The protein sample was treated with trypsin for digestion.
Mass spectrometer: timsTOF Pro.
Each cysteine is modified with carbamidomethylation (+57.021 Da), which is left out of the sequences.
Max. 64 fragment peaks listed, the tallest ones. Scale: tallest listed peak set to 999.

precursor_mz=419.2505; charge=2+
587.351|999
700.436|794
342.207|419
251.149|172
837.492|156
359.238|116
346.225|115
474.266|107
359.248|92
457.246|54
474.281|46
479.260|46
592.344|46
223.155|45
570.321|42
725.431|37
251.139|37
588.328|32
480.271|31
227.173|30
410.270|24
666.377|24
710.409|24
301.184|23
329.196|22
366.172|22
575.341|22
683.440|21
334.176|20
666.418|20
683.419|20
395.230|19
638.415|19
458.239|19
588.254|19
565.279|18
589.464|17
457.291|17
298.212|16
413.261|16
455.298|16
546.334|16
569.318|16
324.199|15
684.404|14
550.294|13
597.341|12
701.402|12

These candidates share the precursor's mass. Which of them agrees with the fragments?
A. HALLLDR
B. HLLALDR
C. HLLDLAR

Option C: HLLDLAR. Number of matched b and y ions: 1 for A, 4 for B and 7 for C.

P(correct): 99%
Fragment annotation:
mz,ion
223.16,a2
227.17,internal-LL
251.15,b2
346.23,b3-H2O
359.24,y3
474.27,y4
479.26,b4
570.32,y5-NH3
587.35,y5
592.34,b5
700.44,y6
837.49,precursor